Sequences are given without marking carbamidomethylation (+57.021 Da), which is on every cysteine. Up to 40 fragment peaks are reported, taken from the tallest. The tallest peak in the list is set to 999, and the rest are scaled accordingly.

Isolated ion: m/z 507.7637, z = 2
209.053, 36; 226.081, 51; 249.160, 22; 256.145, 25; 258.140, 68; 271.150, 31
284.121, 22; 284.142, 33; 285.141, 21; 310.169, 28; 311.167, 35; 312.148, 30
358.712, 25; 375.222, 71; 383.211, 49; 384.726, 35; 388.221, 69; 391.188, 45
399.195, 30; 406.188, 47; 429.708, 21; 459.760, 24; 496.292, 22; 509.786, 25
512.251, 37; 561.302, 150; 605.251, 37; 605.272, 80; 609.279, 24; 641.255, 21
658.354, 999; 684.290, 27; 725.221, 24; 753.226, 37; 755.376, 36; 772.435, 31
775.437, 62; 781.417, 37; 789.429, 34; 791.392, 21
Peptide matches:
1) ENLPWVEK (confidence 90%)
Mods: none | Calculated monoisotopic mass: 1013.5182 Da | Intensity explained: 55% | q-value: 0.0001 | Observed mass: 1013.513 Da | Residues whose order the peaks leave open: E1-L3, V6-K8
Peak assignments: 658.354 (y(5)); 561.302 (y(4)); 375.222 (y(3)); 258.140 (y(2)-18); 226.081 (b(2)-18); 512.251 (internal-PWVE); 496.292 (internal-LPWV)

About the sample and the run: In terms of species, the sample is from Saccharomyces cerevisiae. Conditions of this sample: strain: BY4741; material: isolated vacuoles; genotype: vps35 deletion; time: stationary phase. Digestion of the proteins employed trypsin. Acquisition was done on timsTOF Pro.